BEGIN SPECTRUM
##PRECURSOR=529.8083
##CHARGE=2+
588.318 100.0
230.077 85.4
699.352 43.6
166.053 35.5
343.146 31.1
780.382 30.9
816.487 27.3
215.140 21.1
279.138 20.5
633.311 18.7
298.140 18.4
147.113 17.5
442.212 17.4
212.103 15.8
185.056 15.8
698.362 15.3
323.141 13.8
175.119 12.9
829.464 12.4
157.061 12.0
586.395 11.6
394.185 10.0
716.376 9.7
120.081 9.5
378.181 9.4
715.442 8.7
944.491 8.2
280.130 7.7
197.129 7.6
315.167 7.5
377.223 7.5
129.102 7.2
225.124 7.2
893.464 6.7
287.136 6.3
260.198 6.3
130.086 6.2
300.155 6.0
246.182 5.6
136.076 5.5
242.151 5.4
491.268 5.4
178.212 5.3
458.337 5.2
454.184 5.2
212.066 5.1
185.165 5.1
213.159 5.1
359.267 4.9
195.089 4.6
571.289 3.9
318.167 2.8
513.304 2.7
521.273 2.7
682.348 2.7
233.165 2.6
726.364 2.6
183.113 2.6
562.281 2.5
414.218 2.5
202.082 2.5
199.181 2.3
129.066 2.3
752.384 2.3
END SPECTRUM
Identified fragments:
mz,ion
147.113,y1 +K
260.198,y2 +L
359.267,y3 +V
458.337,y4 +V
586.395,y5 +Q
715.442,y6 +E
816.487,y7 +T
129.102,y1-H2O
130.086,y1-NH3
225.124,b2-H2O
682.348,b6-H2O
215.140,a2
Interpretation: ELTEQVVLK 90%
Modifications: none
Elemental formula: C47H83N11O16
Mass error: +0.1 ppm
Bond coverage: 7 of 8

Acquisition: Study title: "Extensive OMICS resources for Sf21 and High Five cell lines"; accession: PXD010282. Organisms in this study: Spodoptera frugiperda and Trichoplusia ni. Sample details: strain: High Five; material: cells; extract: tryptic peptides, high pH reversed-phase prefractionated; method: MaxQuant Andromeda peak list, HCD FTMS. The digesting enzyme was trypsin. Processing: isotope clusters collapsed and converted to charge 1; other peaks left as measured.